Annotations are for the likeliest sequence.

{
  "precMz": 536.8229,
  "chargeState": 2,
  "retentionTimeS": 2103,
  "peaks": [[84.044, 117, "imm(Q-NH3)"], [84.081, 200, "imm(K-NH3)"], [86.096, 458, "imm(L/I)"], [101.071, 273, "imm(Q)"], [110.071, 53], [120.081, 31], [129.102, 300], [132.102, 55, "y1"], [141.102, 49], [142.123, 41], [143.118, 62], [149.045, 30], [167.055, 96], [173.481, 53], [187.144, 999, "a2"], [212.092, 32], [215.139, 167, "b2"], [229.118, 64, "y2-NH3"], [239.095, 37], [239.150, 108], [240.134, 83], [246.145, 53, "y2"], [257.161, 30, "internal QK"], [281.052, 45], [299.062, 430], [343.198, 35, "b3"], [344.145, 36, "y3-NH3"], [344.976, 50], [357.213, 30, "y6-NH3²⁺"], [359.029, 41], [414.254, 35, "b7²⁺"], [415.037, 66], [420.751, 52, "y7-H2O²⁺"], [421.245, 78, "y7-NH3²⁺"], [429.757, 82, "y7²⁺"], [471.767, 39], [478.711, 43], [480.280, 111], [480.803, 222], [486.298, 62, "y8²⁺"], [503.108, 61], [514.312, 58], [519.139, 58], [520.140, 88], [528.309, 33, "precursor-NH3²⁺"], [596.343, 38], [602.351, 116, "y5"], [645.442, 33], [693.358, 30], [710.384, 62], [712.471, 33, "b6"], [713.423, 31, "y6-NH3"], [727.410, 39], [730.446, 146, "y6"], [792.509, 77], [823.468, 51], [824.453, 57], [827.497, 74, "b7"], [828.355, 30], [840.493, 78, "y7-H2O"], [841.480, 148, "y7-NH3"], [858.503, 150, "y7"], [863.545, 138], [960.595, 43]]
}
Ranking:
#1 TLQKKLDNL	0.99
Formula: C47H85N13O15 | Precursor error: +2.3 ppm | Bond coverage: 7 of 8 | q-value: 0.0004 | Protein's organism: Homo sapiens | Stretches of unproven order: K5-L6

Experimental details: Sample from Homo sapiens. Measurement was carried out with no protease digestion. The measurements used Orbitrap Fusion as the mass spectrometer and HCD for fragmentation.